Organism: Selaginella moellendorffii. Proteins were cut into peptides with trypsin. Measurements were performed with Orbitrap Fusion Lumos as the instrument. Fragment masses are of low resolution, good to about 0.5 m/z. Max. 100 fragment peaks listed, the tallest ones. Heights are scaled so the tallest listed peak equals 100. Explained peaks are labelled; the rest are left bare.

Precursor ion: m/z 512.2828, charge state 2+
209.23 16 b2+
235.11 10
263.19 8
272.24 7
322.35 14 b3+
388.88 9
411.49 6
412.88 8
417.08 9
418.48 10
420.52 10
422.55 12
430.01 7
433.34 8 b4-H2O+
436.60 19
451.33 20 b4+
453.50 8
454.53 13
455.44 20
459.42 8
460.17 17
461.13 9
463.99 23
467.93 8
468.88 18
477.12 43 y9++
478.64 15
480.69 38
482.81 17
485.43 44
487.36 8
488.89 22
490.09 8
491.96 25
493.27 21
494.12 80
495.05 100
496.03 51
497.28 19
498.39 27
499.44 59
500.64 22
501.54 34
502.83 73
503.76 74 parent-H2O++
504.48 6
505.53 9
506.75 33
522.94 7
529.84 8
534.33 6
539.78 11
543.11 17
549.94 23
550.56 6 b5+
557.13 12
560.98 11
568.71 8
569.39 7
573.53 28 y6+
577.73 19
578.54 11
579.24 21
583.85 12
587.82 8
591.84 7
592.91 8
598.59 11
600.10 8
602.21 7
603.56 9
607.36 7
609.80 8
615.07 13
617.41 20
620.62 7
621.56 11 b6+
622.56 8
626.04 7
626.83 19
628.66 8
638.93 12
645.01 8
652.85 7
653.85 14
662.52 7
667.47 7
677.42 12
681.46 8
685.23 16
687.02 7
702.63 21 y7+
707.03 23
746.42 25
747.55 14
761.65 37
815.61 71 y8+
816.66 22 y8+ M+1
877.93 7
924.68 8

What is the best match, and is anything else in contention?
AHLEVAQAGK
Confidence: 98%

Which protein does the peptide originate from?
Phosphoadenosine phosphosulphate reductase domain-containing protein (SELMODRAFT_270214, D8QN92), residues 220 to 229 (not unique: other genes encoding it, 1).